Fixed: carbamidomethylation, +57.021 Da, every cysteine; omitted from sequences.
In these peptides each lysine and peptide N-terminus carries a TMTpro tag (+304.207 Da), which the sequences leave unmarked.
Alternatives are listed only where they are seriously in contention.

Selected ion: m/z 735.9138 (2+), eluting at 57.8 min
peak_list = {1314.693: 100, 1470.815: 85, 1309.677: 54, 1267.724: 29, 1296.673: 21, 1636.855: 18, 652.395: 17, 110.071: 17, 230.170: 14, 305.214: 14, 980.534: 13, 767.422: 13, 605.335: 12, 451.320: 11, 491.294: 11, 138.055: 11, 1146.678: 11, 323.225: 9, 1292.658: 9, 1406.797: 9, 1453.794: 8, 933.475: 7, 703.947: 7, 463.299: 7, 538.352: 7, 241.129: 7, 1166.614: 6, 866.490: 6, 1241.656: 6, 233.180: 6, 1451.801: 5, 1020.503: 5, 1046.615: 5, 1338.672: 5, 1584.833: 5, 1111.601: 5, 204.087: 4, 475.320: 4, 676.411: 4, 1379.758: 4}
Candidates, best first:
1. WNVDNSK, 99%
Calculated mass: 1469.8124 Da | Precursor error: +0.5 ppm | Source protein: Golgin subfamily A member 5 (Golga5, Q3ZU82) | Taxon: Rattus norvegicus | Precursor neutral mass: 1469.813 Da | Residues the ladder does not order: none
Marked peaks:
mz,ion
1470.815,parent
652.395,y3
305.214,whole tag
980.534,y6
767.422,y4
605.335,b2
451.320,y1
491.294,b1
933.475,b5
463.299,a1
538.352,y2
866.490,y5
1020.503,b6
676.411,a3

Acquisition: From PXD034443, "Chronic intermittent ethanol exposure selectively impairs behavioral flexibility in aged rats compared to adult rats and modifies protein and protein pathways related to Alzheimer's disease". Material from Rattus norvegicus was analysed. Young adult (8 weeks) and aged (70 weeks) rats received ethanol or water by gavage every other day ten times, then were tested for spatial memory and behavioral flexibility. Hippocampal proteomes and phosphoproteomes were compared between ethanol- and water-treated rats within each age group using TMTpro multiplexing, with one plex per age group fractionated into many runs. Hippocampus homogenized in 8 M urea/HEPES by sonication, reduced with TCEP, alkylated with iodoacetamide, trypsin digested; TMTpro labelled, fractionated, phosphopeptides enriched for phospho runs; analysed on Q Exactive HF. Conditions of this sample: material: hippocampus; time: young adult (8 weeks old at start); tmt mix: ethanol gavage and water gavage rats; fraction: 8. Proteins were cut into peptides with trypsin. MS/MS acquired on Q Exactive HF.